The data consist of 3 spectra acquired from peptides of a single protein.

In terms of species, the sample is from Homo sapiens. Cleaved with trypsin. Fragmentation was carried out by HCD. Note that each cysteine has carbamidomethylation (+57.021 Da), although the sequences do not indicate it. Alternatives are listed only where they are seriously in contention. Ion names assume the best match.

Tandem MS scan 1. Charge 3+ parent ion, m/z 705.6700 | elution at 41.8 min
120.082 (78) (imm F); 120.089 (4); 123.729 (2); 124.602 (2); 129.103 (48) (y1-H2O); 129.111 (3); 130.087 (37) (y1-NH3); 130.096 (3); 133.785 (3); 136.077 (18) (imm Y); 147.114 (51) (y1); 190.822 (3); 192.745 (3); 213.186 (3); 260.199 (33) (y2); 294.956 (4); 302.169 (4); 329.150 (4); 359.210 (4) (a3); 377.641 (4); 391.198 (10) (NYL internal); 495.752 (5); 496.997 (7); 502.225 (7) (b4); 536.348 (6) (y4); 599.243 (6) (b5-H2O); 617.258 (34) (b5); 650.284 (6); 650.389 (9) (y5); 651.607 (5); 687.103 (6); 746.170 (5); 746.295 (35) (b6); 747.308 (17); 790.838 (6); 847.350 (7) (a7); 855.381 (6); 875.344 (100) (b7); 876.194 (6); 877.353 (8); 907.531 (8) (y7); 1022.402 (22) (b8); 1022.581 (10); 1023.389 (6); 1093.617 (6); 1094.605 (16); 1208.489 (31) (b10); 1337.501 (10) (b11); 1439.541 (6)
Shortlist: {"ERTDDEQ[Deamidated]FADEKNYLIK": 0.99}

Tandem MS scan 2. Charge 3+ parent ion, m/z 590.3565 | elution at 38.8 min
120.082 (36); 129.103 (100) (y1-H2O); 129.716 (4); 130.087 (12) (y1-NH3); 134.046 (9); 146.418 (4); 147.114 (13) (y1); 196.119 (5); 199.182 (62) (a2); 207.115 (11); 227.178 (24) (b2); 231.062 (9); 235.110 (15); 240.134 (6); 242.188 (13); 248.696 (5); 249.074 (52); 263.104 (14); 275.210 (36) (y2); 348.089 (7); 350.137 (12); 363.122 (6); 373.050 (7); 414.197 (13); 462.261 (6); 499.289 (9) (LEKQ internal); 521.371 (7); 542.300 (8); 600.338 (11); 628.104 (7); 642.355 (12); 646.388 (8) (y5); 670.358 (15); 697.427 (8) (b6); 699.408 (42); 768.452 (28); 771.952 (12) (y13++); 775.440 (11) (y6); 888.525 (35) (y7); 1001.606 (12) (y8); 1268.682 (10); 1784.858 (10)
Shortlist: {"ILKDNLAILEKQDKK": 0.99}

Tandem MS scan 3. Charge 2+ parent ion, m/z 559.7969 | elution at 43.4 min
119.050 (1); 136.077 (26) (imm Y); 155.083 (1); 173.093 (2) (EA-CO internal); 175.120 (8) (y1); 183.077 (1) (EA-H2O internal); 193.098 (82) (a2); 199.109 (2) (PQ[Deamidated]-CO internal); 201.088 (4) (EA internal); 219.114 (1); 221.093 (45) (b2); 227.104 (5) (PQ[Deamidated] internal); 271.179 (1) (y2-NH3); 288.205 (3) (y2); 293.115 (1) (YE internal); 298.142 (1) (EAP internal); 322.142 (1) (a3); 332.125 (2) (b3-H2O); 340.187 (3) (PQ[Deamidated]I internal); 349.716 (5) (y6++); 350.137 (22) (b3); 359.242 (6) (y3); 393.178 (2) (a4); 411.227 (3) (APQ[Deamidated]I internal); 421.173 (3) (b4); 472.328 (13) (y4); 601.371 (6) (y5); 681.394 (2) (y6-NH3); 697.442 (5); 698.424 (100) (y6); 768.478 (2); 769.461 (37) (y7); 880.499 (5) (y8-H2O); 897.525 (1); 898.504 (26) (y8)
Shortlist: {"GYEAPQ[Deamidated]IALR": 0.99}

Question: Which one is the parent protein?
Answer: Calcium-binding protein 39-like (CAB39L, Q9H9S4).

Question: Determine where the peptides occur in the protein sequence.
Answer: ILKDNLAILEKQDKK (20-34), GYEAPQIALR (132-141), ERTDDEQFADEKNYLIK (311-327).

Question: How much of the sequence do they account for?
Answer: 12%, that is 42 of 337 residues.